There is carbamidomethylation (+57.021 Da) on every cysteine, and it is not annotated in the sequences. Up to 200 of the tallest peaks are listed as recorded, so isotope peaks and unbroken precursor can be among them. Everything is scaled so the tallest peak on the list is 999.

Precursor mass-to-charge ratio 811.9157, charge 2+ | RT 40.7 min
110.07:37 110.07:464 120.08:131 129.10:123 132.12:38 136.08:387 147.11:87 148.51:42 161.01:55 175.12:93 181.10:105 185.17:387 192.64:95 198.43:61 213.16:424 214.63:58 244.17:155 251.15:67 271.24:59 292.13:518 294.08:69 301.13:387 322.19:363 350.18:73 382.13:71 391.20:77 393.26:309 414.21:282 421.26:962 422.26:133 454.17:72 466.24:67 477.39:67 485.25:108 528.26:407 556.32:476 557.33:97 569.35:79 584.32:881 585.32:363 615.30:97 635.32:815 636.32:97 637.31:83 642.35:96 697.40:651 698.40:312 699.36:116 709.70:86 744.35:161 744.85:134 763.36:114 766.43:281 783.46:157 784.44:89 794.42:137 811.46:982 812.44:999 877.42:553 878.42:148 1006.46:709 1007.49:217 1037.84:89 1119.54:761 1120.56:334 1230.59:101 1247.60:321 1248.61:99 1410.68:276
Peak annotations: 175.12: y1 +R; 322.19: y2 +F; 635.32: y5 +PSE; 763.36: y6 +Q; 877.42: y7 +N; 1006.46: y8 +E; 1119.54: y9 +L; 1247.60: y10 +Q; 1410.68: y11 +Y; 213.16: b2 +IV; 1230.59: y10-NH3; 615.30: y10-H2O^2; 185.17: a2; 391.20: int. VYQ; 120.08: imm F; 136.08: imm Y; 636.32: y5 13C; 1120.56: y9 13C; 1248.61: y10 13C
Leading candidate: IVYQLENQPSEFR (near certain)
Mods: none
Precursor error: +4.2 ppm
Explained intensity: 35%
Bonds covered: 9 of 12
From protein: mRNA export factor RAE1 (RAE1, P78406)
Protein positions: 193-205
Protein's organism: Homo sapiens

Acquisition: Species: Homo sapiens. Fragmentation method: HCD.